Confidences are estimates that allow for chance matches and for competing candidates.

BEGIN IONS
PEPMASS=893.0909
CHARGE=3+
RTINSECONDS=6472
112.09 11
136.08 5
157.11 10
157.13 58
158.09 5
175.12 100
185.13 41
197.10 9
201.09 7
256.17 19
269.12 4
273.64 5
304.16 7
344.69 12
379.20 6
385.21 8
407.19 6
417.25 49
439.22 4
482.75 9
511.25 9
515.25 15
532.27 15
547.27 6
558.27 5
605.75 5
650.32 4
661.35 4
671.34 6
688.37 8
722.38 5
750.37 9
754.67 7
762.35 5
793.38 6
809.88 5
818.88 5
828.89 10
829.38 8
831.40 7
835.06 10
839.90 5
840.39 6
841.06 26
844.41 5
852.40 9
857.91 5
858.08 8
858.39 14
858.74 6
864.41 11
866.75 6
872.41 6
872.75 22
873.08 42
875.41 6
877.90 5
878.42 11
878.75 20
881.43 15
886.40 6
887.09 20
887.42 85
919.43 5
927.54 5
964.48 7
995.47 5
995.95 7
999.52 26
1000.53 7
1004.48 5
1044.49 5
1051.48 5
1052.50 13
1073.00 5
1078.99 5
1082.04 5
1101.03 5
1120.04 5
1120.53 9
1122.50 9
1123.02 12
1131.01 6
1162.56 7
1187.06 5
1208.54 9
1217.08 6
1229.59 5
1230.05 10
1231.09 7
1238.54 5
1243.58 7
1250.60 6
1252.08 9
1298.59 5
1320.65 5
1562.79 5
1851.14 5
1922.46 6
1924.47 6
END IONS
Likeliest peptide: ALAELTERDYATVEEFERDLER plus a sodium ion in place of a proton (+21.982 Da), site not determined
P(correct): 0.90
Peak assignments: 175.12 -> y1+, 304.16 -> y2+, 417.25 -> y3+, 532.27 -> y4+, 688.37 -> y5+, 344.69 -> y5++, 964.48 -> y7+, 482.75 -> y7++, 547.27 -> y8++, 828.89 -> y13++, 886.40 -> y14++, 185.13 -> b2+, 256.17 -> b3+, 385.21 -> b4+, 750.37 -> b7+, 511.25 -> b9++, 995.47 -> b17++, 1131.01 -> b19++, 1252.08 -> b21++, 157.11 -> y1-H2O+, 158.09 -> y1-NH3+, 515.25 -> y4-NH3+, 671.34 -> y5-NH3+, 877.90 -> y14-NH3++, 1004.48 -> b9-NH3+, 1238.54 -> b11-NH3+, 1122.50 -> b19-NH3++, 1243.58 -> b21-NH3++, 157.13 -> a2+, 887.09 -> parent-H2O+++, 887.42 -> parent-NH3+++, 201.09 -> int. AE, 112.09 -> immonium R-NH3, 136.08 -> immonium Y

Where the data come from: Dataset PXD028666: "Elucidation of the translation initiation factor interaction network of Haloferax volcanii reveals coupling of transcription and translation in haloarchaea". Species of origin: Haloferax volcanii. Protease: trypsin. The mass spectrometer used was LTQ Orbitrap Velos, with HCD as the fragmentation method.